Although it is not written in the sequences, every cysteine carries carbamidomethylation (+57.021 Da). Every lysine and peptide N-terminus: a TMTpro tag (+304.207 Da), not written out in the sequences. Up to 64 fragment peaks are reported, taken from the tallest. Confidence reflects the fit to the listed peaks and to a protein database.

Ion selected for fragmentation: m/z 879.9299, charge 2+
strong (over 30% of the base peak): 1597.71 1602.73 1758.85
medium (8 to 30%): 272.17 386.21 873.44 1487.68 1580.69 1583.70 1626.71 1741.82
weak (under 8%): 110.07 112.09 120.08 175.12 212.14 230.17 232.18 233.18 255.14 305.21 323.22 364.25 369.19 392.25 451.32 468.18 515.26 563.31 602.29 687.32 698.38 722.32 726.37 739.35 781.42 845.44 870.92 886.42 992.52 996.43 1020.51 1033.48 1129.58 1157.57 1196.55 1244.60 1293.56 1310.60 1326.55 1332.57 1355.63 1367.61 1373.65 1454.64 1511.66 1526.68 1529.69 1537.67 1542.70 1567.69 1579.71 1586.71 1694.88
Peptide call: SGNYFFHSENPR (confident)
Modified residues: only the fixed ones
Formula: C73[13C]7H112N20[15N]2O23
Theoretical neutral mass: 1757.8446 Da
Mass error: +0.4 ppm
Explained intensity: 49%
Backbone bonds with an ion: 11 of 11
Species: Python bivittatus
Precursor neutral mass: 1757.845 Da
Fragment annotation: 110.07 -> Imm-H, 112.09 -> Imm-R-NH3, 120.08 -> Imm-F, 175.12 -> y1, 255.14 -> y2-NH3, 272.17 -> y2, 305.21 -> intact tag, 364.25 -> a1, 369.19 -> y3-NH3, 386.21 -> y3, 392.25 -> b1, 468.18 -> HSEN internal, 515.26 -> y4, 563.31 -> b3, 602.29 -> y5, 687.32 -> b9++, 698.38 -> a4, 722.32 -> y6-NH3, 726.37 -> b4, 739.35 -> y6, 845.44 -> a5, 870.92 -> precursor-H2O++, 873.44 -> b5, 886.42 -> y7, 992.52 -> a6, 1020.51 -> b6, 1033.48 -> y8, 1129.58 -> a7, 1157.57 -> b7, 1196.55 -> y9, 1244.60 -> b8, 1293.56 -> y10-NH3, 1310.60 -> y10, 1355.63 -> b9-H2O, 1367.61 -> y11, 1373.65 -> b9, 1487.68 -> b10, 1758.85 -> precursor

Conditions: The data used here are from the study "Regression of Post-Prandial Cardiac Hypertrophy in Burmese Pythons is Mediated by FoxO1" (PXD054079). The sample comes from Python bivittatus. Sample conditions: material: heart ventricle tissue; mixed: pooled feeding timepoints (TMT multiplex). Cleavage enzyme: trypsin. The instrument was Q Exactive HF-X. These are deconvoluted peaks, so an ion of higher charge, the precursor included, can appear at its 1+ m/z.